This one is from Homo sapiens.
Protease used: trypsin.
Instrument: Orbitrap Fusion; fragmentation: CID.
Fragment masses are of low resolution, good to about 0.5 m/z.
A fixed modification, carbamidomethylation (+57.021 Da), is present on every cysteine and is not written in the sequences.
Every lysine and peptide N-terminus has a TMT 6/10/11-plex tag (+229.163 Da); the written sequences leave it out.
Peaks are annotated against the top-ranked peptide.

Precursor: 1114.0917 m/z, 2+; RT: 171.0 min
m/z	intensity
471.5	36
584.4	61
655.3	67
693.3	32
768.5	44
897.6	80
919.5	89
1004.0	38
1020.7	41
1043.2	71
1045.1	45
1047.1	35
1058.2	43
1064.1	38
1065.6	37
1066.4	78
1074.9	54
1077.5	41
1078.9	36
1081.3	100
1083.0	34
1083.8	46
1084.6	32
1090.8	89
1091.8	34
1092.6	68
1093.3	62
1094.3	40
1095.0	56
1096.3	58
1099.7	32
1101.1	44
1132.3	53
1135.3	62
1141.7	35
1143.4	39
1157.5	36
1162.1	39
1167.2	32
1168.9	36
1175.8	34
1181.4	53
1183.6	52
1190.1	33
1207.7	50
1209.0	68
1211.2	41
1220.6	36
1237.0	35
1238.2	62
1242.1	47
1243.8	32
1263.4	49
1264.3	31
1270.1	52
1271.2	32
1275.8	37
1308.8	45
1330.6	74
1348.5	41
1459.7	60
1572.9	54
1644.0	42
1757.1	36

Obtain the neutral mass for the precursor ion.
2226.169 Da. Working: subtract the proton mass 1.00728 from the m/z, then multiply by 2.

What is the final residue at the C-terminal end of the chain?
Arginine [R].

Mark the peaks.
693.3: y5 | 919.5: y7 | 1183.6: y9 | 1330.6: y10 | 1459.7: y11 | 1572.9: y12 | 584.4: b4 | 655.3: b5 | 768.5: b6 | 897.6: b7 | 1207.7: b9 | 1308.8: b10

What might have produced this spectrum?
- AGLLALEFYTPEAFNWR, confident

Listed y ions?
y5, y7, y9, y10, y11 and y12.

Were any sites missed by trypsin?
None present.

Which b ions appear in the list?
b4, b5, b6, b7, b9 and b10.

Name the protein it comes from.
Dipeptidyl peptidase 3 (DPP3, Q9NY33), residues 549 to 565.